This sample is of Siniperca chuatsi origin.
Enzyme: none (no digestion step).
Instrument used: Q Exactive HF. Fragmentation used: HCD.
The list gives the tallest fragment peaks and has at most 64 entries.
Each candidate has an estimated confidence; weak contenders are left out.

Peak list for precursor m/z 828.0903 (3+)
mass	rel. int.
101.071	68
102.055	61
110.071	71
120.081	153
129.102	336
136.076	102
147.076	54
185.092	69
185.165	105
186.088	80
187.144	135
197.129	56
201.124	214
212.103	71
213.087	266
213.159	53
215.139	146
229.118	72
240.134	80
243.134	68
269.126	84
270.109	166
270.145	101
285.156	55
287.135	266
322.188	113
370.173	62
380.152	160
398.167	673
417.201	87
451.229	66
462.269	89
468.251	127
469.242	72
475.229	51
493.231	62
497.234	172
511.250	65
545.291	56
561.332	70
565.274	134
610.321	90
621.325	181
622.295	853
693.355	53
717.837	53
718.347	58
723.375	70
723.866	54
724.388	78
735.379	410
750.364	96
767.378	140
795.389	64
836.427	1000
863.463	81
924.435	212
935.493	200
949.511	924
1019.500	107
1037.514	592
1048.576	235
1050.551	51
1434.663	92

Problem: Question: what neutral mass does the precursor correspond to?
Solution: The expression (m/z − 1.00728) × 3 evaluates to 2481.249 Da.

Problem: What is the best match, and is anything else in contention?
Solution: SSLEKSYELPDGQVITIGNERF [0.99]

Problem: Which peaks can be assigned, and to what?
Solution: 836.427 (y_7) | 949.511 (y_8) | 622.295 (y_5) | 398.167 (int(PDGQ)) | 1037.514 (b_9) | 735.379 (y_6) | 213.087 (int(PD)) | 1048.576 (y_9) | 201.124 (int(SL)) | 924.435 (b_8) | 497.234 (int(PDGQV)) | 270.109 (int(PDG)) | 120.081 (F immonium) | 215.139 (int(IT)) | 767.378 (b_14++) | 187.144 (int(IT-CO)) | 565.274 (y_4) | 322.188 (y_2) | 1019.500 (b_9-H2O) | 185.165 (int(VI-CO)) | 136.076 (Y immonium) | 270.145 (b_3-H2O) | 1434.663 (b_13) | 610.321 (int(PDGQVI)) | 417.201 (b_4) | 186.088 (int(GQ)) | 723.375 (y_13++) | 185.092 (int(PD-CO)) | 101.071 (Q immonium) | 243.134 (int(LE)) | 451.229 (y_3) | 795.389 (b_7) | 493.231 (int(SYEL)) | 102.055 (E immonium) | 718.347 (y_6-NH3) | 545.291 (b_5) | 197.129 (int(IT-H2O)) | 285.156 (int(GQV)) | 147.076 (a_2) | 213.159 (int(VI)) | 717.837 (b_13++)

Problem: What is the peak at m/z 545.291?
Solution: It is b_5 at m/z 545.291: the first 5 residues (SSLEK), charge 1+.

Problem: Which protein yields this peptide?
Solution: Skeletal muscle alpha-actin (Q6TKP3), residues 236 to 257 (other genes whose proteins hold it: 2).

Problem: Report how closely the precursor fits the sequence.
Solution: The deviation from the calculated m/z of 828.0869 is +4.2 ppm.